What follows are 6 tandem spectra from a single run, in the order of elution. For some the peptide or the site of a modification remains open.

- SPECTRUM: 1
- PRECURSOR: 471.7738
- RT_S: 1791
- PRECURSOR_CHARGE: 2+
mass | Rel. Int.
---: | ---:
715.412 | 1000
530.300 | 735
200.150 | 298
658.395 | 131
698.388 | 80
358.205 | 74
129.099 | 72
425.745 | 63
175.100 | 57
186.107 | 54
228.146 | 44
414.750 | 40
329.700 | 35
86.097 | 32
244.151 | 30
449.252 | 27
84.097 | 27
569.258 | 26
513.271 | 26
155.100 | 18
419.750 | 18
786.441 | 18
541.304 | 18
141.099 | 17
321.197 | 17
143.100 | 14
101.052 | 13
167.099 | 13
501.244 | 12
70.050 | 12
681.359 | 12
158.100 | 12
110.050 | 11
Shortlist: none found

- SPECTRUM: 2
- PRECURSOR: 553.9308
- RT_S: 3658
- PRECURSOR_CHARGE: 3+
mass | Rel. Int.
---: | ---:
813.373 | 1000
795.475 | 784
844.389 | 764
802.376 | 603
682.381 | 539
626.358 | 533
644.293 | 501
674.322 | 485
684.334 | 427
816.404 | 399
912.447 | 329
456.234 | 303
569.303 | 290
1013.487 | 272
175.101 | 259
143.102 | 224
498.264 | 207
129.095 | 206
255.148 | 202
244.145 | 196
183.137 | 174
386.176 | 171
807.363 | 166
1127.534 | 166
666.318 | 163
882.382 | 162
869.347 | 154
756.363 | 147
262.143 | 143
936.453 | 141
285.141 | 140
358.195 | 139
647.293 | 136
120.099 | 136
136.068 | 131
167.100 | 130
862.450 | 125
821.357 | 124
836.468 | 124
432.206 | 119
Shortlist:
1. TFHFNTVEEVH[Carbamidomethyl]SR	65%
2. TFHFNTVEE[Carbamidomethyl]VHSR	10%
Peak identities (top candidate): 386.176 [b3], 456.234 [y3], 647.293 [b5], 666.318 [y5-18], 684.334 [y5], 813.373 [y6], 912.447 [y7], 1013.487 [y8], 1127.534 [y9]

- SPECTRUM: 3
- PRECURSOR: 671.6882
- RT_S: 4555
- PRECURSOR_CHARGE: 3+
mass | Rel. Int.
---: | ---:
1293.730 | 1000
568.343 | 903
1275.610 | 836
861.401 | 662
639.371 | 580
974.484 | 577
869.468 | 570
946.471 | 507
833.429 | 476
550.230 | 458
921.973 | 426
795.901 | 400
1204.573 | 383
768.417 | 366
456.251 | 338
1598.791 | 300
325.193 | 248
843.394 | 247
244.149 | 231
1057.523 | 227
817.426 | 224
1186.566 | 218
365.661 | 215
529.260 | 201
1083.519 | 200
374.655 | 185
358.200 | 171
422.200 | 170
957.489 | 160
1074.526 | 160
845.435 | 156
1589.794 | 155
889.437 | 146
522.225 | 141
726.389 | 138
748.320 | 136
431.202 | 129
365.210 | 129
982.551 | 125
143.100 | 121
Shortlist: not identified

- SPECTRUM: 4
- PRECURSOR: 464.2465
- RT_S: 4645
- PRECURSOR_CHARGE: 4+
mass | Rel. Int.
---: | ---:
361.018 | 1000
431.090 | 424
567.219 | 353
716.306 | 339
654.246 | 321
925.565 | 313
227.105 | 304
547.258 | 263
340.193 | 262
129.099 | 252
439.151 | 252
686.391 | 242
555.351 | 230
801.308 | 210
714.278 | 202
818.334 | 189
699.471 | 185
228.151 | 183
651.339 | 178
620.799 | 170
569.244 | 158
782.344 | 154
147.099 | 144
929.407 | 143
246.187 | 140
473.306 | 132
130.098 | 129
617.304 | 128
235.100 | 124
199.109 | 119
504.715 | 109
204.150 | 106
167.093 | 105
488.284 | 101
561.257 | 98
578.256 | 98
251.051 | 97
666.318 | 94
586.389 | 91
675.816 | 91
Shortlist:
1. [Carbamidomethyl]-FDEHQSKPEILNLVK	20%
2. FDEH[Carbamidomethyl]QSKPEILNLVK	15%
Peak identities (top candidate): 473.306 [y4], 569.244 [b9-18(2+)], 578.256 [b9(2+)], 586.389 [y5], 699.471 [y6], 714.278 [b5], 801.308 [b6], 925.565 [y8], 929.407 [b7]

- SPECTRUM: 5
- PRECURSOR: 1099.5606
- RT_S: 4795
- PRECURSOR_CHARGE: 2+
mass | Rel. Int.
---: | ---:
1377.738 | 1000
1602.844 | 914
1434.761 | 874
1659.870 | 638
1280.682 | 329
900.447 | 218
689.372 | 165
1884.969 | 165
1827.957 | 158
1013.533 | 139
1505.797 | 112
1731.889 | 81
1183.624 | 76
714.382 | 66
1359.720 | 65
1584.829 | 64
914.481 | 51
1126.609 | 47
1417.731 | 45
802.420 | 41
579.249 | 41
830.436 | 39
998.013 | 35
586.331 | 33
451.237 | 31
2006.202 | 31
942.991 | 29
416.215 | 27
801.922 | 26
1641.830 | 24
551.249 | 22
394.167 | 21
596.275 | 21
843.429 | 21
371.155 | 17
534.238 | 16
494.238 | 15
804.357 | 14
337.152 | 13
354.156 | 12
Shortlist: no peptide assigned

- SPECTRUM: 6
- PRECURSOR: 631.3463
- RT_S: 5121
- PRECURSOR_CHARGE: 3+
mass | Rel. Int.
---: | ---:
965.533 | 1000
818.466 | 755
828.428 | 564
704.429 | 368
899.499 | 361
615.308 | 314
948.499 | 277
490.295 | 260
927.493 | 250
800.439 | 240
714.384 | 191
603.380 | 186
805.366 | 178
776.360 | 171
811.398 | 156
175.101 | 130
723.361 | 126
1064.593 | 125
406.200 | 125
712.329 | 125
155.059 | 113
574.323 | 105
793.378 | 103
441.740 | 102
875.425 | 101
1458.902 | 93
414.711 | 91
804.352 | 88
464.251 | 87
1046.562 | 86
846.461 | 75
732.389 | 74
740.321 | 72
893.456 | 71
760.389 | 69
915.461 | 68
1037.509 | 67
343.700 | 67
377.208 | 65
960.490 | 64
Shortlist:
1. [Carbamidomethyl]-RKGTDVNVFNTILTTR	55%
2. RK[Carbamidomethyl]GTDVNVFNTILTTR	10%
Peak identities (top candidate): 377.208 [y3], 406.200 [b7-17(2+)], 464.251 [b8(2+)], 490.295 [y4], 603.380 [y5], 704.429 [y6], 714.384 [b6], 811.398 [b7-17], 818.466 [y7], 828.428 [b7], 899.499 [a8], 927.493 [b8], 948.499 [y8-17], 965.533 [y8], 1064.593 [y9]

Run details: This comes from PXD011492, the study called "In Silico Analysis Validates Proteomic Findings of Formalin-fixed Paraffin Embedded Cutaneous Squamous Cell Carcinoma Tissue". Organism: Homo sapiens. Laser-capture microdissected FFPE tissue was extracted in RapiGest/TEAB with heat, reduced with TCEP, alkylated with iodoacetamide, digested with trypsin and desalted on Oasis HLB. Label-free LC-MS/MS was run on an LTQ Orbitrap. Experimental condition: material: skin tissue, formalin-fixed paraffin-embedded, laser-capture microdissected; clinical group: cutaneous squamous cell carcinoma tumor. The protein sample was treated with trypsin for digestion. Recorded on LTQ Orbitrap.